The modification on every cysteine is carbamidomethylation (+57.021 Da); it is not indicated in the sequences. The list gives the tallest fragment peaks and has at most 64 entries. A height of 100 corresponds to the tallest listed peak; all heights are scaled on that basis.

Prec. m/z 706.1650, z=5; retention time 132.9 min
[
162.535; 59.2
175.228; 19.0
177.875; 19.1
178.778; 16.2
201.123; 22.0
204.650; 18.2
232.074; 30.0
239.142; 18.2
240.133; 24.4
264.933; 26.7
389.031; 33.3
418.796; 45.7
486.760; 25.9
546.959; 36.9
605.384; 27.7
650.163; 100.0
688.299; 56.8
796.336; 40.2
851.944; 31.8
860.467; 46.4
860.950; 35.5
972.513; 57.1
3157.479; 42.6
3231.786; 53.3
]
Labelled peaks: b_2 = 232.074 | y_8 2+ = 486.760 | y_5 = 605.384 | b_8 = 796.336 | y_14-NH3 2+ = 851.944 | y_14 2+ = 860.467 | y_8 = 972.513
ID: ACVVHGGDLKDLTAEQLDDILKYHTEIVFAR
ID confidence: 60%
Observed mass: 3525.789 Da

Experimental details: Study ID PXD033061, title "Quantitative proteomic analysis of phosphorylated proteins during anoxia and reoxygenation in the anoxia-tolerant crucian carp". The sample analysed here came from Carassius carassius. Experimental condition: material: brain; extract: phosphopeptides (TiO2 enrichment). The digestion used trypsin. The mass spectrometer used for acquisition was Q Exactive.